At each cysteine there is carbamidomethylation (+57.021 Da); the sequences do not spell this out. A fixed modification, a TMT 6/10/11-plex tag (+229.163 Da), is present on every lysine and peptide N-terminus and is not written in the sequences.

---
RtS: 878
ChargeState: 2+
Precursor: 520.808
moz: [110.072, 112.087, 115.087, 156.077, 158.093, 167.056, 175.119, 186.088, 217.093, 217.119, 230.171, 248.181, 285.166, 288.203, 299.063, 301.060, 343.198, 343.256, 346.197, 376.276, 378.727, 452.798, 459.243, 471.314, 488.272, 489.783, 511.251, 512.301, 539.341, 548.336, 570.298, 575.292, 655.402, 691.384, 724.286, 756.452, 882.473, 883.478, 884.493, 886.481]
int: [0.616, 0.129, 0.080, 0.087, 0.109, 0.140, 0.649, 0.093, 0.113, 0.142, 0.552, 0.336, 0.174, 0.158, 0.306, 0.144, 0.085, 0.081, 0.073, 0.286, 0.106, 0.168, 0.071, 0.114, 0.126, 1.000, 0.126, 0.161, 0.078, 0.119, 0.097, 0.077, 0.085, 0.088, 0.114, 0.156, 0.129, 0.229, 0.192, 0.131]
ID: LQPSPNR
ID confidence: fairly confident, 90%
Cleavages seen: 4 of 6 | Taxon: Rattus norvegicus | Neutral mass: 1039.601 Da | Order taken from the database: P3-S4, P5-N6
Peak assignments:
175.119: y(1)
570.298: y(5)
343.256: b(1)
471.314: b(2)
655.402: b(4)
158.093: y(1)-17
512.301: parent-17^2+
112.087: immonium R-17
230.171: cleaved tag

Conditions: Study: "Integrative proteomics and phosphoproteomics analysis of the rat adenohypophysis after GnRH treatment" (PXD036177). The analysed material came from Rattus norvegicus. Conditions of this sample: material: adenohypophysis; multiplexed conditions: negative control and GnRH (gonadorelin) treated. Cleaved with trypsin. Which instrument and fragmentation? Q Exactive HF and HCD.